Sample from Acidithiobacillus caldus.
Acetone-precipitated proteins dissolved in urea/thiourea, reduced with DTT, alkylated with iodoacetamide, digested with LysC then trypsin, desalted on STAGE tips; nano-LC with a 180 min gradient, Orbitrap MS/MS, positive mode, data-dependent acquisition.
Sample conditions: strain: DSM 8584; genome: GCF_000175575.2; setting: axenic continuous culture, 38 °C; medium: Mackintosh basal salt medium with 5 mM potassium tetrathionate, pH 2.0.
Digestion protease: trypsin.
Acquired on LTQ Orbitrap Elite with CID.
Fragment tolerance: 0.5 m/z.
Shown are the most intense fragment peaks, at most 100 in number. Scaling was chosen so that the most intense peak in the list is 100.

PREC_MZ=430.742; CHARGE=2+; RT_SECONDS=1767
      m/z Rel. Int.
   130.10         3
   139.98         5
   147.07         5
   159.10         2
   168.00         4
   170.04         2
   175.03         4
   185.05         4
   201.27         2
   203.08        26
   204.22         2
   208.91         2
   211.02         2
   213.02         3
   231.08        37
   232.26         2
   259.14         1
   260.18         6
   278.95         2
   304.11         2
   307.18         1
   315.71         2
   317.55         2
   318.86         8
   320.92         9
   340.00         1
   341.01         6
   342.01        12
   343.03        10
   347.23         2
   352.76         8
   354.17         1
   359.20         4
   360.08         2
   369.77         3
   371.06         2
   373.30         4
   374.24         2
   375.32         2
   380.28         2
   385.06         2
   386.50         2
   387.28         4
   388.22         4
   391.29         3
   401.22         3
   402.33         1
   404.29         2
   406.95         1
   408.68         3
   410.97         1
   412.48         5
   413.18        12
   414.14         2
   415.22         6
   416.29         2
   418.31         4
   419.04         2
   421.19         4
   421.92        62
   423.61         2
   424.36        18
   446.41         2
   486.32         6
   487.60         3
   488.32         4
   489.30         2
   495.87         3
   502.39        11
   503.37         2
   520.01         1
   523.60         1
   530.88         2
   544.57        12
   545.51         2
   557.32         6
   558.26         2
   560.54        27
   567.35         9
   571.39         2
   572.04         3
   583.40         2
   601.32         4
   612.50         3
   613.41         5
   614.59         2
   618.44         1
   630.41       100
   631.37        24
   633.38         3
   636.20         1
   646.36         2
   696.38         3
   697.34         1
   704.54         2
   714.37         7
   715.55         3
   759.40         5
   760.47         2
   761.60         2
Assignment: TEQELLK (99%)
Modifications: none | Chemical formula: C37H65N9O14 | Theoretical neutral mass: 859.4651 Da | Share of listed intensity explained: 53% | Backbone bonds with an ion: 6 of 6 | From protein: DNA-directed RNA polymerase subunit alpha (rpoA, A0A1E7YTV7) | Precursor neutral mass: 859.469 Da | Order not shown by the fragments: none
Peak assignments: [(630.41, "y(5)+"), (421.92, "prec-H2O++"), (231.08, "b(2)+"), (203.08, "a(2)+"), (631.37, "y(5)+ 13C"), (342.01, "b(3)-NH3+"), (502.39, "y(4)+"), (714.37, "b(6)+"), (260.18, "y(2)+"), (147.07, "y(1)+"), (759.40, "y(6)+"), (373.30, "y(3)+"), (601.32, "b(5)+"), (488.32, "b(4)+"), (359.20, "b(3)+"), (696.38, "b(6)-H2O+"), (130.10, "y(1)-NH3+"), (213.02, "b(2)-H2O+"), (715.55, "b(6)+ 13C"), (503.37, "y(4)+ 13C"), (760.47, "y(6)+ 13C")]